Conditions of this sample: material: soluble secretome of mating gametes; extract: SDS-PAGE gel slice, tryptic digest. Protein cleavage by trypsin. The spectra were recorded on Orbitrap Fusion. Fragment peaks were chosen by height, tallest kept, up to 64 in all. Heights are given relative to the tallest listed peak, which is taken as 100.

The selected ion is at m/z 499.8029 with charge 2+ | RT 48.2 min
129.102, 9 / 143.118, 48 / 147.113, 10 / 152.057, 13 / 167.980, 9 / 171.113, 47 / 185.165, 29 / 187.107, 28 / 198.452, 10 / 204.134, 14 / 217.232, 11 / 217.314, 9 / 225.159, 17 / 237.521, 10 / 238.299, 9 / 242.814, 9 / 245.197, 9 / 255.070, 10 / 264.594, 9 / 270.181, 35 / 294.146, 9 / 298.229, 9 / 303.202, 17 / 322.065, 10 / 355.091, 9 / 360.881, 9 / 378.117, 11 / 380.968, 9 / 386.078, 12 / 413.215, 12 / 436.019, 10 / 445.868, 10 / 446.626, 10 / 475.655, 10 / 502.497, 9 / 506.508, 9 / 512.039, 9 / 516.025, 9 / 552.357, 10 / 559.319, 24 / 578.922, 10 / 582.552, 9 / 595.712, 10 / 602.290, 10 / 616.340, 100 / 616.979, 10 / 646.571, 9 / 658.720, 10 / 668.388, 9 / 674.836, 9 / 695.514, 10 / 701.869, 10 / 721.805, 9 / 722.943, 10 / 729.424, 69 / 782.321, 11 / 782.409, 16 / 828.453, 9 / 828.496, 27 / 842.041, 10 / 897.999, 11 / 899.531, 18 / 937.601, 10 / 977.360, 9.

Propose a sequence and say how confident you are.
VAVIGAGQVGK
Assignment confidence: 0.99

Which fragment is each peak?
y1-H2O (129.102), a2 (143.118), y1 (147.113), b2 (171.113), y2-NH3 (187.107), y2 (204.134), b3 (270.181), y3 (303.202), y6 (559.319), y7 (616.340), y8 (729.424), y9 (828.496), y10 (899.531)